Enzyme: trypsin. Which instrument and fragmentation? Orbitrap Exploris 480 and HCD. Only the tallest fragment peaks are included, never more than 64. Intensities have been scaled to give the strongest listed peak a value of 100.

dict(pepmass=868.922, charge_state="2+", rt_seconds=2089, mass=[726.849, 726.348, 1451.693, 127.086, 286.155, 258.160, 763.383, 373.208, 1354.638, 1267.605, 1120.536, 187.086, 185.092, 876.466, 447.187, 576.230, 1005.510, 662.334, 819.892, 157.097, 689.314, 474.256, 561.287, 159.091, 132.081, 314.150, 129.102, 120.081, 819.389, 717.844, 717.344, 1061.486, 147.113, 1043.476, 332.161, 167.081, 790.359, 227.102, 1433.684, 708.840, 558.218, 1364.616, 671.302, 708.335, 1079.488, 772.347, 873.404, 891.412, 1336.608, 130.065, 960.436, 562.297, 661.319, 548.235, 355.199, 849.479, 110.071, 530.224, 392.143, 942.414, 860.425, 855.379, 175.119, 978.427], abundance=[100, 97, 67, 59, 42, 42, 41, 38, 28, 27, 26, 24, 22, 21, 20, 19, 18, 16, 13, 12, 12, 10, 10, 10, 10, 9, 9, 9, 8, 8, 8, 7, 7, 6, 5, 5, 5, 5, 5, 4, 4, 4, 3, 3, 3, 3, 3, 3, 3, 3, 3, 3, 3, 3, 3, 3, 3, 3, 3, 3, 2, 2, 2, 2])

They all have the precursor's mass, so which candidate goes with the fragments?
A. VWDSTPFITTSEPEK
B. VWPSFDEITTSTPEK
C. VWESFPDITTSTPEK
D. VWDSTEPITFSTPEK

VWPSFDEITTSTPEK, choice B. The counts of b and y ions that match are 7 for A, 15 for B, 12 for C and 9 for D.

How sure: 0.99
Peak annotations:
147.113	y1
373.208	y3
474.256	y4
561.287	y5
662.334	y6
763.383	y7
876.466	y8
1005.510	y9
1120.536	y10
1267.605	y11
1354.638	y12
1451.693	y13
726.348	y13(2+)
819.389	y14(2+)
286.155	b2
129.102	y1-H2O
355.199	y3-H2O
1433.684	y13-H2O
717.344	y13-H2O(2+)
258.160	a2
157.097	int(PS-CO)
167.081	int(PS-H2O)
185.092	int(PS)
227.102	int(PE)
314.150	int(PSF-H2O)
332.161	int(PSF)
392.143	int(FDE)
447.187	int(PSFD)
576.230	int(PSFDE)
689.314	int(PSFDEI)
120.081	immonium F
159.091	immonium W
717.844	y13-H2O(2+) 13C
726.849	y13(2+) 13C
819.892	y14(2+) 13C